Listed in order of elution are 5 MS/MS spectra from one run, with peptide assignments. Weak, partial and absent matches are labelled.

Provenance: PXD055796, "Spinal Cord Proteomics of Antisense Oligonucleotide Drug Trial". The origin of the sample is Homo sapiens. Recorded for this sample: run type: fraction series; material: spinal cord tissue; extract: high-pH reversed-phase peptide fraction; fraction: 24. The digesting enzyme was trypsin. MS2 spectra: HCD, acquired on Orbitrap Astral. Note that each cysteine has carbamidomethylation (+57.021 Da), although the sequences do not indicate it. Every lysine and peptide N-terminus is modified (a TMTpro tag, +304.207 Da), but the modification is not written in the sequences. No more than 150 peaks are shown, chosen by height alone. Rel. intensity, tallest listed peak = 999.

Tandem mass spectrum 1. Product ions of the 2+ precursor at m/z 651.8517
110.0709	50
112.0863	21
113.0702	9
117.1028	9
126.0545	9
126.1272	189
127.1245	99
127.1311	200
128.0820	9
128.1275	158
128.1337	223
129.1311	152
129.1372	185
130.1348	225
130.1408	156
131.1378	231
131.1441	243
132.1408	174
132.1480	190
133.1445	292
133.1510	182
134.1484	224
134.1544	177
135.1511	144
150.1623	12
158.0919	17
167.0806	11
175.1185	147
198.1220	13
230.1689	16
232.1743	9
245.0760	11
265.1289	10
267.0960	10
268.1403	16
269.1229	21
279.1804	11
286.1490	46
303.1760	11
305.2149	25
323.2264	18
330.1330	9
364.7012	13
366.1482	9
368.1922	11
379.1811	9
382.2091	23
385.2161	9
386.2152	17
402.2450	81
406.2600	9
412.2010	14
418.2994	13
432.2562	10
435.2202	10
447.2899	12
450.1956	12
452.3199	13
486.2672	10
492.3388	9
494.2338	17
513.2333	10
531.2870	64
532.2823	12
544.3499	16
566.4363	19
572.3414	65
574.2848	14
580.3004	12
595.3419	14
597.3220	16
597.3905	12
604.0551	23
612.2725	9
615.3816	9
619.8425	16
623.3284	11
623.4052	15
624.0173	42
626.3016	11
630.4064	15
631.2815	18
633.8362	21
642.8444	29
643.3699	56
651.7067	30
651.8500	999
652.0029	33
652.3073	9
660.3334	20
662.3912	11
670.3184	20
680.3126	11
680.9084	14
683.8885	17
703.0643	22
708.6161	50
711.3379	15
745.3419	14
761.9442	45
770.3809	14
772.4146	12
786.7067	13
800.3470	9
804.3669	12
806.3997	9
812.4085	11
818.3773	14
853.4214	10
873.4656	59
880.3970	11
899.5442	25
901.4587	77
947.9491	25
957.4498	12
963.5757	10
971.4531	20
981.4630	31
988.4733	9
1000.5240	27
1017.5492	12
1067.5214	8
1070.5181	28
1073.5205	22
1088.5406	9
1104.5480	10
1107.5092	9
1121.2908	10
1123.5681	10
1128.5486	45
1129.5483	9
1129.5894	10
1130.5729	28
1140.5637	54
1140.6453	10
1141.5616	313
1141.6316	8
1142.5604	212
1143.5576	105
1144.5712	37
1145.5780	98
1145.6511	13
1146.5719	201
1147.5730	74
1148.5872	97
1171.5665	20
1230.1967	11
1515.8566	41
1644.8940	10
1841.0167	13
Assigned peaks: 175.1185 y(1), 303.1760 y(2), 402.2450 y(3), 531.2870 y(4), 660.3334 y(5), 572.3414 b(3), 643.3699 b(4), 772.4146 b(5), 901.4587 b(6), 1000.5240 b(7), 158.0919 y(1)-NH3, 286.1490 y(2)-NH3, 385.2161 y(3)-NH3, 615.3816 a(4), 873.4656 a(6), 642.8444 precursor-H2O++, 651.8500 precursor++, 112.0863 imm R-NH3, 305.2149 tag ion, 126.1272 tag reporter, 127.1245 tag reporter, 127.1311 tag reporter, 128.1275 tag reporter, 128.1337 tag reporter, 129.1311 tag reporter, 129.1372 tag reporter, 130.1348 tag reporter, 130.1408 tag reporter, 131.1378 tag reporter, 131.1441 tag reporter, 132.1408 tag reporter, 132.1480 tag reporter, 133.1445 tag reporter, 133.1510 tag reporter, 134.1484 tag reporter, 134.1544 tag reporter, 135.1511 tag reporter
Top hit: D(-h2o)GLAEEVQR
Confidence in the match: 80%
Could also be: none close

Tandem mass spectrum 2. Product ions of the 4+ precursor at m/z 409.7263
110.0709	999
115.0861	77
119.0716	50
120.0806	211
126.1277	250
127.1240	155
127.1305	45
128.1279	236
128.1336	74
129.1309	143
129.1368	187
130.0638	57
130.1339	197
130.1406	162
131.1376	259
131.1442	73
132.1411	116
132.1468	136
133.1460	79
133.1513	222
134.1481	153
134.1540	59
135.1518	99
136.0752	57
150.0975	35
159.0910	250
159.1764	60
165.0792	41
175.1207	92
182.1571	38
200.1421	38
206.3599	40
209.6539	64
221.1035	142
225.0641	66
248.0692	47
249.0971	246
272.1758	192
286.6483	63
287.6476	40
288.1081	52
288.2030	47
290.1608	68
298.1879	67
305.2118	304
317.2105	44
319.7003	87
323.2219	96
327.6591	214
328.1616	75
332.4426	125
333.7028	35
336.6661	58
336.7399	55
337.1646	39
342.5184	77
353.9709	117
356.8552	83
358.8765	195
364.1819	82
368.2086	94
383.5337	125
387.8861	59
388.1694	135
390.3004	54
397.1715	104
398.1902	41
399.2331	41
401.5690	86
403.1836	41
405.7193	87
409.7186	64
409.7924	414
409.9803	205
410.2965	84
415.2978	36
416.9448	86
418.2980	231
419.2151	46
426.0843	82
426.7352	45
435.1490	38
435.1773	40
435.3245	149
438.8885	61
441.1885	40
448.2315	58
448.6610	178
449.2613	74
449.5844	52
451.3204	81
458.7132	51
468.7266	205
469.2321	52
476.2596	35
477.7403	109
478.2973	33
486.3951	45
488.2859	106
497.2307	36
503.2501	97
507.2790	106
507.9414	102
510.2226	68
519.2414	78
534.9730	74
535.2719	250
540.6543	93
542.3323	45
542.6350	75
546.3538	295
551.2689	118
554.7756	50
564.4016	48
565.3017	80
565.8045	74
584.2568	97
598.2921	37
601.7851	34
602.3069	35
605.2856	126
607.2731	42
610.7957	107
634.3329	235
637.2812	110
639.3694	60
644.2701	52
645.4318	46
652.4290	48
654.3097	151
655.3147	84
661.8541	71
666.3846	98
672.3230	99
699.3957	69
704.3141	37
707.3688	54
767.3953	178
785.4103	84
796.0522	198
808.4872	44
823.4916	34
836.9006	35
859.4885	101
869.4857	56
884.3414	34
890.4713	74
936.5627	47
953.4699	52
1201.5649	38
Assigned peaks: -
Top hit: no reliable match

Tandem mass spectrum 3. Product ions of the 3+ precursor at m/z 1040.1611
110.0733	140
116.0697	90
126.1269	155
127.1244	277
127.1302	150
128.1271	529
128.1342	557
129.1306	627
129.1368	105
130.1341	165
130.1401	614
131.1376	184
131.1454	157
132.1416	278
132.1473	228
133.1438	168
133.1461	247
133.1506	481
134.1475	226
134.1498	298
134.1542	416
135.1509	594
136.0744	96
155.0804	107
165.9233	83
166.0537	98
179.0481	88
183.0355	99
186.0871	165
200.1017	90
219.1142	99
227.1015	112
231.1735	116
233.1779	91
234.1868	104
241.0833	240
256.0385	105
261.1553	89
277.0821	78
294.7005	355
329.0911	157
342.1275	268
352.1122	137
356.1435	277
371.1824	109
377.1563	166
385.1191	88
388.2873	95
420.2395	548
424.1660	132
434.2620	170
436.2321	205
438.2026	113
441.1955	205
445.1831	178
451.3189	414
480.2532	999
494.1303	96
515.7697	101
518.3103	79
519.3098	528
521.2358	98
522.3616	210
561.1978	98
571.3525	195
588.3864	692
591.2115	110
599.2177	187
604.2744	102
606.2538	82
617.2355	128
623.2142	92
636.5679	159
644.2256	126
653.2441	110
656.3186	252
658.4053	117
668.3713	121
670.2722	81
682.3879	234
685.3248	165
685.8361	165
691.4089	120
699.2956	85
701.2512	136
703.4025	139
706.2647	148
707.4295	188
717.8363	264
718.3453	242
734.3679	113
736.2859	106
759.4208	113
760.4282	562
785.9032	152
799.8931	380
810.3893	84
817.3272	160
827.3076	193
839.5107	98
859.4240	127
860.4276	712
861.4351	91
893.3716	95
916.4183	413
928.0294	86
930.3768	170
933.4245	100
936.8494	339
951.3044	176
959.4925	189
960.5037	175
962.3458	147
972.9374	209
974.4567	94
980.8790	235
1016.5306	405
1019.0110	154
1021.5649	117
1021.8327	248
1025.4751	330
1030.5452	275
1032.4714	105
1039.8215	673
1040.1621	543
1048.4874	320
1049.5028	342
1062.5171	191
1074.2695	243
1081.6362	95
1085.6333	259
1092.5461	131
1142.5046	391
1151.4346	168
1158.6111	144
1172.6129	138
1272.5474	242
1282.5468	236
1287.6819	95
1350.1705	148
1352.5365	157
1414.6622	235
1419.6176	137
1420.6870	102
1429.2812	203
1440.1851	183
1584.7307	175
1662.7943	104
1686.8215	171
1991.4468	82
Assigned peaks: 451.3189 y(1), 588.3864 y(2), 703.4025 y(3), 760.4282 y(4), 1049.5028 y(6), 656.3186 y(8)++, 1584.7307 y(11), 420.2395 b(1), 519.3098 b(2), 860.4276 b(5), 959.4925 b(6), 1030.5452 b(7), 1158.6111 b(8), 1662.7943 b(12), 571.3525 y(2)-NH3, 436.2321 y(5)-H2O++, 1032.4714 y(6)-NH3, 1039.8215 precursor+++, 342.1275 int PED, 441.1955 int VPED, 110.0733 imm H, 136.0744 imm Y, 126.1269 tag reporter, 127.1244 tag reporter, 127.1302 tag reporter, 128.1271 tag reporter, 128.1342 tag reporter, 129.1306 tag reporter, 129.1368 tag reporter, 130.1341 tag reporter, 130.1401 tag reporter, 131.1376 tag reporter, 131.1454 tag reporter, 132.1416 tag reporter, 132.1473 tag reporter, 133.1438 tag reporter, 133.1461 tag reporter, 133.1506 tag reporter, 134.1475 tag reporter, 134.1498 tag reporter, 134.1542 tag reporter, 135.1509 tag reporter, 861.4351 b(5) isotope, 960.5037 b(6) isotope, 1040.1621 precursor+++ isotope
Top hit: DVPEDVAQEM(ox)VESGYVCEGDHK as its M+1 isotope
Confidence in the match: 99%
Could also be: none close
Chemical formula: C119[13C]14H207N29[15N]4O48S2; Order not fixed by the main ion series: P3-D5, E9-V11, S13-G14, Y15-V16, C17-E18

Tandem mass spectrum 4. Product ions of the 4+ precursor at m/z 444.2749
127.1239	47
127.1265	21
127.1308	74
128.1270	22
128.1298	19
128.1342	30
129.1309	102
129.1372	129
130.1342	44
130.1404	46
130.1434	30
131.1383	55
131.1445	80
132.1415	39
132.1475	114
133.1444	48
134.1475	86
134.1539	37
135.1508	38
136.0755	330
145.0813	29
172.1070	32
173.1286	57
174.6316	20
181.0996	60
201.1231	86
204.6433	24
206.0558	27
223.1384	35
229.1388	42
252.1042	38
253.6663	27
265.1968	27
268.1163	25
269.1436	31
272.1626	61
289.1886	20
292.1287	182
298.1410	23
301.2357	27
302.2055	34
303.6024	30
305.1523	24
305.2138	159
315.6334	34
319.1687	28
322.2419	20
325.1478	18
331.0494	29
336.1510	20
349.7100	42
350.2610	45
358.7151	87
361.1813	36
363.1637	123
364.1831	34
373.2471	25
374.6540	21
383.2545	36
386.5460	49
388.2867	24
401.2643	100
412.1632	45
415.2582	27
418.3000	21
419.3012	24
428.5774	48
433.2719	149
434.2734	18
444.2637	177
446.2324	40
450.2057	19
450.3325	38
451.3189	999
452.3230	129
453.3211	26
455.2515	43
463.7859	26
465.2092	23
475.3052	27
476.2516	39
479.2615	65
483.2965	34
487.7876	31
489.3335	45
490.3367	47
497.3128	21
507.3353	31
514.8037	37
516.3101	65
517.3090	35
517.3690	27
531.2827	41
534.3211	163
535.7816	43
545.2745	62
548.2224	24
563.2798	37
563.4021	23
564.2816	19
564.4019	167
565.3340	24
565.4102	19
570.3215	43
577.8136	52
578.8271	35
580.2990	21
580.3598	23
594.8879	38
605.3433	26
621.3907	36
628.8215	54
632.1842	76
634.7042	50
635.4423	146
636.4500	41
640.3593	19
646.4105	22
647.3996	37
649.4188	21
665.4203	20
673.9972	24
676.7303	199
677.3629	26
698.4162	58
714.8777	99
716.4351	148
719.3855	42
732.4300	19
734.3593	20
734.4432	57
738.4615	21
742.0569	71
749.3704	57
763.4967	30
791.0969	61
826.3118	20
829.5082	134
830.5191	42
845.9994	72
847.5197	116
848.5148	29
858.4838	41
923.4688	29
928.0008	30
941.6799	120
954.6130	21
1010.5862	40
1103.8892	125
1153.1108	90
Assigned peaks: 451.3189 y(1), 564.4019 y(2), 635.4423 y(3), 763.4967 y(4), 463.7859 y(5)++, 433.2719 b(1), 534.3211 b(2), 647.3996 b(3), 734.4432 b(4), 847.5197 b(5), 1010.5862 b(6), 516.3101 b(2)-H2O, 716.4351 b(4)-H2O, 829.5082 b(5)-H2O, 363.1637 int YQA, 364.1831 int SIY, 476.2516 int IYQA, 136.0755 imm Y, 305.2138 tag ion, 127.1239 tag reporter, 127.1265 tag reporter, 127.1308 tag reporter, 128.1270 tag reporter, 128.1298 tag reporter, 128.1342 tag reporter, 129.1309 tag reporter, 129.1372 tag reporter, 130.1342 tag reporter, 130.1404 tag reporter, 130.1434 tag reporter, 131.1383 tag reporter, 131.1445 tag reporter, 132.1415 tag reporter, 132.1475 tag reporter, 133.1444 tag reporter, 134.1475 tag reporter, 134.1539 tag reporter, 135.1508 tag reporter, 434.2734 b(1) isotope, 452.3230 y(1) isotope, 517.3090 b(2)-H2O isotope, 565.4102 y(2) isotope, 636.4500 y(3) isotope, 830.5191 b(5)-H2O isotope
Top hit: QTLSIYQALK as its M+1 isotope
Confidence in the match: 99%
Could also be: none close
Chemical formula: C69[13C]14H139N15[15N]4O22; Order not fixed by the main ion series: none

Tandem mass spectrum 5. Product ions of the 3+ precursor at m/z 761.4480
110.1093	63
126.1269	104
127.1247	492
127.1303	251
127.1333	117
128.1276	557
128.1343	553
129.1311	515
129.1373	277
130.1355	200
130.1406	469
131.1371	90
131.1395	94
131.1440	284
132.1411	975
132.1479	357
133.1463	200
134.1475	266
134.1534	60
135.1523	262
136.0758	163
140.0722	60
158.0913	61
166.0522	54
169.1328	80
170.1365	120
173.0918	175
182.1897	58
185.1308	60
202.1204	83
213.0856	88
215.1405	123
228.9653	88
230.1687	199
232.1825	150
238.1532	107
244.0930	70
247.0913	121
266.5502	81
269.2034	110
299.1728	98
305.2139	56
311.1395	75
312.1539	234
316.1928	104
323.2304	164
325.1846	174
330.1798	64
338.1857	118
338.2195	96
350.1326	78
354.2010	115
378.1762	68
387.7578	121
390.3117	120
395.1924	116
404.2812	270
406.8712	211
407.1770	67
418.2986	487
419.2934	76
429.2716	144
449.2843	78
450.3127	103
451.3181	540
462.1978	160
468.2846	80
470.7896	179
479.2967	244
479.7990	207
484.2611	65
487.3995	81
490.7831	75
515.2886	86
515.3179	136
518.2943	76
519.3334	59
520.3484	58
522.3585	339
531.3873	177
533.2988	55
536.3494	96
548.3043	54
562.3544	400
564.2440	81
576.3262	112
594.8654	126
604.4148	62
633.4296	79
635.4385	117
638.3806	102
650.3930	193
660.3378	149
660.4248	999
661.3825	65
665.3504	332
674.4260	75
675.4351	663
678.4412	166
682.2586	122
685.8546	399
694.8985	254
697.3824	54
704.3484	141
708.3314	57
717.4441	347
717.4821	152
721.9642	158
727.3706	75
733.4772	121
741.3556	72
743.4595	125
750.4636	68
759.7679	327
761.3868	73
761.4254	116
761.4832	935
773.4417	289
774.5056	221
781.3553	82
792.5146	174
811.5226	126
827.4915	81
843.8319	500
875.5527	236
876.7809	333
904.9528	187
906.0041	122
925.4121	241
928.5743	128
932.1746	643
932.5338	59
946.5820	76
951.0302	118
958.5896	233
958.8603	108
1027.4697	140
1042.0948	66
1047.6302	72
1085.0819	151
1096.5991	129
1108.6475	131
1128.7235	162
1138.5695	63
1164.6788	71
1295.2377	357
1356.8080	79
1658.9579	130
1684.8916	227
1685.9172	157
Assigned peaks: 451.3181 y(1), 522.3585 y(2), 635.4385 y(3), 750.4636 y(4), 946.5820 y(6), 1164.6788 y(8), 418.2986 b(1), 562.3544 b(3), 675.4351 b(4), 774.5056 b(5), 875.5527 b(6), 1047.6302 b(8), 928.5743 y(6)-H2O, 958.5896 b(7)-H2O, 305.2139 tag ion, 126.1269 tag reporter, 127.1247 tag reporter, 127.1303 tag reporter, 127.1333 tag reporter, 128.1276 tag reporter, 128.1343 tag reporter, 129.1311 tag reporter, 129.1373 tag reporter, 130.1355 tag reporter, 130.1406 tag reporter, 131.1371 tag reporter, 131.1395 tag reporter, 131.1440 tag reporter, 132.1411 tag reporter, 132.1479 tag reporter, 133.1463 tag reporter, 134.1475 tag reporter, 134.1534 tag reporter, 135.1523 tag reporter
Top hit: ISGLVTTAASMPVDIAK
Confidence in the match: 99%
Could also be: none close
Chemical formula: C89[13C]14H178N20[15N]4O30S; Order not fixed by the main ion series: S2-G3, T7-A8, S10-M11, P12-V13